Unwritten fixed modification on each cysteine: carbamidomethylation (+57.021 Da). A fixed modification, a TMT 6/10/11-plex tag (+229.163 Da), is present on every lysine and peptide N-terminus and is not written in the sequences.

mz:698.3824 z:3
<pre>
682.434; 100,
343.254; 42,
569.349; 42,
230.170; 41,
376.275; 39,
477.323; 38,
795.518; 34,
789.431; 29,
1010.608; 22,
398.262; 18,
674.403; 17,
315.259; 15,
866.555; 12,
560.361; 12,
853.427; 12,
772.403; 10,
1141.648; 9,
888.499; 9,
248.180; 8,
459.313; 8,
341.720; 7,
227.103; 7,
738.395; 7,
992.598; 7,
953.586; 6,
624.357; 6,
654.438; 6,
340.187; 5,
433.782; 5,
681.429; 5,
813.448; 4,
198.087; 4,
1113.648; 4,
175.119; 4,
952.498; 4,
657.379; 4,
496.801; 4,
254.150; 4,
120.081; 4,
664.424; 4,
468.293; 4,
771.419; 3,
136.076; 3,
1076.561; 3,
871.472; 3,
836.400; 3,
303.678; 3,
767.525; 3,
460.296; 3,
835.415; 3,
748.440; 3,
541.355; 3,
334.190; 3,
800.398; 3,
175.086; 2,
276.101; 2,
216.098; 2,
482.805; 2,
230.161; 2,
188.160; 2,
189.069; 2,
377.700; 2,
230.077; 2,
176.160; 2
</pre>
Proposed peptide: IPELLASGMVDNM(ox)TK (99%)
Theoretical neutral mass: 2092.1314 Da; Backbone bonds with an ion: 13 of 14; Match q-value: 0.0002; Observed mass: 2092.125 Da
Peak annotations: b4 = 682.43 | b1 = 343.25 | b3 = 569.35 | cleaved tag = 230.17 | y1 = 376.28 | y2 = 477.32 | b5 = 795.52 | y5-CH4SO = 789.43 | b8 = 1010.61 | y4-CH4SO = 674.40 | a1 = 315.26 | b6 = 866.56 | y3-CH4SO = 560.36 | y5 = 853.43 | b9 = 1141.65 | y6-CH4SO = 888.50 | y2-H2O = 459.31 | int. PE = 227.10 | y4 = 738.40 | b8-H2O = 992.60 | b7 = 953.59 | y3 = 624.36 | a4 = 654.44 | int. PEL = 340.19 | int. ASG-H2O = 198.09 | a9 = 1113.65 | y6 = 952.50 | b4-H2O = 664.42 | y8-CH4SO = 1076.56 | y5-NH3 = 836.40 | y3-H2O++ = 303.68 | a5 = 767.53 | y2-NH3 = 460.30 | y5-H2O = 835.42 | a3 = 541.36 | int. SGM = 276.10 | int. ASG = 216.10 | y2-H2O++ = 230.16 | int. GM = 189.07 | int. DN = 230.08

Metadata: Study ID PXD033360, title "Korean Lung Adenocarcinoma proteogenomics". Sample organism: Homo sapiens. Conditions of this sample: material: lung tissue; clinical group: never-smoker lung adenocarcinoma without EGFR or ALK alteration; extract: tryptic peptides, high-pH reversed-phase fraction, global proteome; fraction: 16. Digestion was done with trypsin. Precursors were fragmented using HCD; instrument: Q Exactive.